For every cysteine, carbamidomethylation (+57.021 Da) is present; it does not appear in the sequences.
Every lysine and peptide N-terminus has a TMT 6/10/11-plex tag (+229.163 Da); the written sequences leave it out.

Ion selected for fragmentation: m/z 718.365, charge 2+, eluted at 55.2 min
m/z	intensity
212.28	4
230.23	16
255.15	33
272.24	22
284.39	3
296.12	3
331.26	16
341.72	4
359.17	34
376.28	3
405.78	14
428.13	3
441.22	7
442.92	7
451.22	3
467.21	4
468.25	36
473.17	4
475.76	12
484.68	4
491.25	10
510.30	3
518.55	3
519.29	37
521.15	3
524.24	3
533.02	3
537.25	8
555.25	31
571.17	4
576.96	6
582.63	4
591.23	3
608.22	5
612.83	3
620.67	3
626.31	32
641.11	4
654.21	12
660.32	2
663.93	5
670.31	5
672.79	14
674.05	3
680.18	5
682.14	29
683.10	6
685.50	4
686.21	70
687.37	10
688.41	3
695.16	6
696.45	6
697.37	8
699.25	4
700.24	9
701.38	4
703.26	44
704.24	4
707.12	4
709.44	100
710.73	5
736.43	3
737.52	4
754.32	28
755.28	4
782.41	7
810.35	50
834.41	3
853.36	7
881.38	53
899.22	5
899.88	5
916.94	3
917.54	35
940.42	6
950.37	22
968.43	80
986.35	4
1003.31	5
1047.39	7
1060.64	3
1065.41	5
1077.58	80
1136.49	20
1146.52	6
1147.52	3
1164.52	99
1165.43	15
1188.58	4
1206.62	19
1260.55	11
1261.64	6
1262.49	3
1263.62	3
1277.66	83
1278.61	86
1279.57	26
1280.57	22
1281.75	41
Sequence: ECYQASPVPR
Chance of being right: 99%
Calculated mass: 1434.7128 Da | Share of listed intensity explained: 58% | Source protein: Uncharacterized protein (PAPYR_7666, A0ABQ8UCC8) | Precursor neutral mass: 1434.715 Da
Fragment ions: 709.44 = prec-H2O^2+ | 1164.52 = b8 | 1077.58 = y9 | 968.43 = b6 | 881.38 = b5 | 810.35 = b4 | 519.29 = b2 | 468.25 = y4 | 917.54 = y8 | 359.17 = b1 | 255.15 = y2-NH3 | 626.31 = y6 | 555.25 = y5 | 682.14 = b3 | 754.32 = y7 | 272.24 = y2 | 950.37 = b6-H2O | 1136.49 = a8 | 331.26 = a1 | 1165.43 = b8 iso1 | 654.21 = a3 | 491.25 = a2 | 537.25 = y5-H2O | 853.36 = a5 | 1047.39 = b7-H2O | 782.41 = a4 | 683.10 = b3 iso1 | 940.42 = a6 | 1146.52 = b8-H2O | 1065.41 = b7 | 755.28 = y7 iso1 | 451.22 = y4-NH3 | 736.43 = y7-H2O

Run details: The origin of the sample is Paratrimastix pyriformis. Conditions of this sample: material: cells; tmt channels: differential centrifugation subcellular fractions (LOPIT). Enzymatic digestion was performed using trypsin. Which instrument and fragmentation? Orbitrap Fusion and CID. Fragment masses are of low resolution, good to about 0.5 m/z.